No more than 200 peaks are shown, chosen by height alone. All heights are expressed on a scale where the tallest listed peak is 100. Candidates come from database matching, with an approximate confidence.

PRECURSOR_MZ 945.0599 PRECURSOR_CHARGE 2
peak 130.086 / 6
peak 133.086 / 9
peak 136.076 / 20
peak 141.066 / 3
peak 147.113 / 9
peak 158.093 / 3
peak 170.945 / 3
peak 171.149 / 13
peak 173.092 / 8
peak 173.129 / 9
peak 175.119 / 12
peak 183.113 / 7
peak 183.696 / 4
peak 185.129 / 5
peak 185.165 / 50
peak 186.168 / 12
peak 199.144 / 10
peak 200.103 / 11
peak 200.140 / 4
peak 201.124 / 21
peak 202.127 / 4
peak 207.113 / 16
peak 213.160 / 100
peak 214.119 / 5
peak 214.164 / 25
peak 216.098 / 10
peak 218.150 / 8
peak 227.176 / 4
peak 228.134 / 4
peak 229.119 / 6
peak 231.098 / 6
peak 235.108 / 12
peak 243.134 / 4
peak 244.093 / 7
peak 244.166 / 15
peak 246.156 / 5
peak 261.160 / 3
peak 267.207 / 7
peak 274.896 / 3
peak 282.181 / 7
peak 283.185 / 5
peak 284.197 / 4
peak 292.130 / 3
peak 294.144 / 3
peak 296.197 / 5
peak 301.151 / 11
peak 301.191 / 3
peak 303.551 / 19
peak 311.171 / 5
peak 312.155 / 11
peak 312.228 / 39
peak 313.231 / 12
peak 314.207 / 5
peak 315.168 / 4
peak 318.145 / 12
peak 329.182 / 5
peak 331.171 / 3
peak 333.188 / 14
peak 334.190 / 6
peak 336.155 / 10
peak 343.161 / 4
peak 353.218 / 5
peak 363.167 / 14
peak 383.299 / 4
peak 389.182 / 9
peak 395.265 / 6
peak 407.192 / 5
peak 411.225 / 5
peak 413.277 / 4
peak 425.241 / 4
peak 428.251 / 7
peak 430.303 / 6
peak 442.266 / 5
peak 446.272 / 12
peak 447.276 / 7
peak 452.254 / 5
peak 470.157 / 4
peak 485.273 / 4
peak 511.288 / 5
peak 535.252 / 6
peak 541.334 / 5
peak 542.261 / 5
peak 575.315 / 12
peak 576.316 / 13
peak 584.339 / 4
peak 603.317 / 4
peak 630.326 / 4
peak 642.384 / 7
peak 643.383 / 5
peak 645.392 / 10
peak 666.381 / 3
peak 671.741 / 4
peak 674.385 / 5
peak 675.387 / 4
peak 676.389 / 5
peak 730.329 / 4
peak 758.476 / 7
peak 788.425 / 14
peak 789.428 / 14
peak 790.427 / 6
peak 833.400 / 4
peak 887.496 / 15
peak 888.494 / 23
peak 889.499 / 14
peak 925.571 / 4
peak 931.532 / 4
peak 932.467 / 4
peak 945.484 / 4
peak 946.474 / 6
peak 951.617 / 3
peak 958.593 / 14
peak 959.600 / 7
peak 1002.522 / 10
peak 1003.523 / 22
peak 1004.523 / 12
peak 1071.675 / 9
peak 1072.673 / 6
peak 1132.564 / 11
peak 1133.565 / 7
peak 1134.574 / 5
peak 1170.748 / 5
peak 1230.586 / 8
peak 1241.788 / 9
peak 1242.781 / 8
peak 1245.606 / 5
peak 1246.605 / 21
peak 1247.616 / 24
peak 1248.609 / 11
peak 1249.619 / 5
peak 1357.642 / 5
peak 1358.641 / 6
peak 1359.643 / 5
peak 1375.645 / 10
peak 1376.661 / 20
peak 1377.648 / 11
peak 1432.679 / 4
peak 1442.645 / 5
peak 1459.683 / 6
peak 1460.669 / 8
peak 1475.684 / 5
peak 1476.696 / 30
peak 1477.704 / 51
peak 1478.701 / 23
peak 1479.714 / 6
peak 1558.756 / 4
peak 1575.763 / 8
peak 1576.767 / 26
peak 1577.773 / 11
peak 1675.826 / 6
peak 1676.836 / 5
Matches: {"AYTAQIAVLSILSQIVAK": 0.99}
Modifications: none
Chemical formula: C87H149N21O25
Theoretical neutral mass: 1888.1033 Da
Intensity explained: 17%
Protein: Glutamine--fructose-6-phosphate aminotransferase [isomerizing] (glmS, P64227)
Neutral mass: 1888.105 Da
Labelled peaks:
130.086 → y1-NH3
136.076 → imm. Y
147.113 → y1
200.140 → y2-H2O
201.124 → y2-NH3
202.127 → y2-NH3 isotope
207.113 → a2
218.150 → y2
235.108 → b2
318.145 → b3-H2O
336.155 → b3
389.182 → b4-H2O
407.192 → b4
413.277 → y4-NH3
430.303 → y4
535.252 → b5
541.334 → y5-NH3
630.326 → b6-H2O
645.392 → y6
758.476 → y7
931.532 → b9
958.593 → y9
959.600 → y9 isotope
1071.675 → y10
1072.673 → y10 isotope
1170.748 → y11
1241.788 → y12
1242.781 → y12 isotope
Likely interfering peptide: VLVVTENEDVNVELSAR, charge 2, m/z 943.50; its peaks: y1 175.119, b2 213.160, y2 246.156, b3 312.228, y3 333.188, y4 446.272, y5 575.315, y6 674.385, y7 788.425, y8 887.496, y9 1002.522, y11 1245.606

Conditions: Taxon: Staphylococcus aureus. Peptides were generated by digestion with trypsin. MS/MS acquired on Q Exactive HF.